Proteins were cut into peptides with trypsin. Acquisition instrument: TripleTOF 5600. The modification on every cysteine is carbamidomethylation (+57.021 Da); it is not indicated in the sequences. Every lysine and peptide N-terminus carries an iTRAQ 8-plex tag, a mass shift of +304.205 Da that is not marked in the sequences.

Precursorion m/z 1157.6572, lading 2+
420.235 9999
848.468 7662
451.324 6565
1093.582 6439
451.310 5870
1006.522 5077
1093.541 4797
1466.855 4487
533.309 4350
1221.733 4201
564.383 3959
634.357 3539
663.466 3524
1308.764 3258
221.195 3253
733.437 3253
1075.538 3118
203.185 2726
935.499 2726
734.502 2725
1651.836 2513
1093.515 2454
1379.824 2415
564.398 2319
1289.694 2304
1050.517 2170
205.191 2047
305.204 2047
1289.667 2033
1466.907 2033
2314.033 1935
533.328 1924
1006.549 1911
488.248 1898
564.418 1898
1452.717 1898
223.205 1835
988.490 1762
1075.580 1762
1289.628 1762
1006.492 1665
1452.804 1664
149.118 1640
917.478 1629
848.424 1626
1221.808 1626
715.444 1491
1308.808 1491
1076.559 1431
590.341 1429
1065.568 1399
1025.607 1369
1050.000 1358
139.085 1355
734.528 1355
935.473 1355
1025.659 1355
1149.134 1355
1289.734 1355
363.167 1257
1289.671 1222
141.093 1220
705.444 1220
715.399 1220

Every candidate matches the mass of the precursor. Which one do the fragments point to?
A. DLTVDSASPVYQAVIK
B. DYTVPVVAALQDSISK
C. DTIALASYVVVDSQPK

Select A (DLTVDSASPVYQAVIK).

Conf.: 0.99
Annotation: 363.167 is YQA internal | 420.235 is b1 | 451.324 is y1 | 488.248 is PVYQ internal | 533.328 is b2 | 564.398 is y2 | 663.466 is y3 | 705.444 is a4 | 733.437 is b4 | 734.502 is y4 | 848.468 is b5 | 917.478 is b6-18 | 935.499 is b6 | 1006.549 is b7 | 1065.568 is a8 | 1075.538 is b8-18 | 1093.582 is b8 | 1149.134 is precursor-17^2+ | 1221.733 is y8 | 1289.694 is b10 | 1308.764 is y9 | 1379.824 is y10 | 1466.855 is y11 | 1651.836 is b13